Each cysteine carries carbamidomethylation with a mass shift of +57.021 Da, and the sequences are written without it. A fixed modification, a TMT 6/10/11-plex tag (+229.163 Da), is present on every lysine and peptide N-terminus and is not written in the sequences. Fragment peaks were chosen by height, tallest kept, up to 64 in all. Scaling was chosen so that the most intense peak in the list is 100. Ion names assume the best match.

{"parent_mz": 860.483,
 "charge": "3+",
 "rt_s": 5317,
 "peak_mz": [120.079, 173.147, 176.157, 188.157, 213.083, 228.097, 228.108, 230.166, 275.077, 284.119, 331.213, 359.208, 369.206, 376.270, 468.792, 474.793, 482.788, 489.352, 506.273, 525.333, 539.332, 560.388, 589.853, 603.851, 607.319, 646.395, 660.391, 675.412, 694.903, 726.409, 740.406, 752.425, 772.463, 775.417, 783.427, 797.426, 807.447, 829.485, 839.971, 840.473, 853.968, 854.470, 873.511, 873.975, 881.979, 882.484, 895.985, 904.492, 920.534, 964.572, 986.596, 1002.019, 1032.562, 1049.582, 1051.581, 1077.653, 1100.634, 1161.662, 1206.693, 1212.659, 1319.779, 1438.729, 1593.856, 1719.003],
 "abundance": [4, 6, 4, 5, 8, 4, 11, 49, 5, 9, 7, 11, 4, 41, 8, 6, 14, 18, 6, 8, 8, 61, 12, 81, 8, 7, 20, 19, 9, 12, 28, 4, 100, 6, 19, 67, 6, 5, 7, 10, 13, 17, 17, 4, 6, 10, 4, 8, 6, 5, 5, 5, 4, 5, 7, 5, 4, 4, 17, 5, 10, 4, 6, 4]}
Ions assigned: 772.46 = y5, 603.85 = b6 2+, 797.43 = b9 2+, 560.39 = y3, 230.17 = tag ion, 376.27 = y1, 740.41 = b8 2+, 660.39 = b7 2+, 675.41 = y4, 489.35 = y2, 1206.69 = b6, 854.47 = b10 2+ 13C, 873.51 = y6, 482.79 = b4 2+, 853.97 = b10 2+, 359.21 = b1, 1319.78 = b7, 284.12 = int. PDA, 539.33 = b5 2+, 904.49 = b11 2+, 607.32 = b3, 213.08 = int. PD, 331.21 = a1, 506.27 = b2, 1593.86 = b9, 1002.02 = b13-NH3 2+, 275.08 = int. CN, 986.60 = y7, 964.57 = b4, 1077.65 = b5, 895.99 = b11-NH3 2+, 1100.63 = y8, 120.08 = imm F
Proposed peptide: EFTKLEICNLTPDALK [0.99]
PTMs: only the fixed ones
Chemical formula: C108[13C]12H198N23[15N]3O33S
Monoisotopic mass: 2578.4649 Da
Cleavages seen: 15 of 15
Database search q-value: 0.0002
Organism: Mus musculus
Observed mass: 2578.427 Da
Stretches of unproven order: none

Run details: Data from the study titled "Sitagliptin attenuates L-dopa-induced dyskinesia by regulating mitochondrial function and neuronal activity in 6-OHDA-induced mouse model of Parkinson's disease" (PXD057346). Species of origin: Mus musculus. Sample details: run type: fraction series; material: striatum; mixed conditions: vehicle + L-dopa and sitagliptin + L-dopa; fraction: fraction 11. Digestion protease: trypsin. Acquired on Orbitrap Exploris 240 with HCD.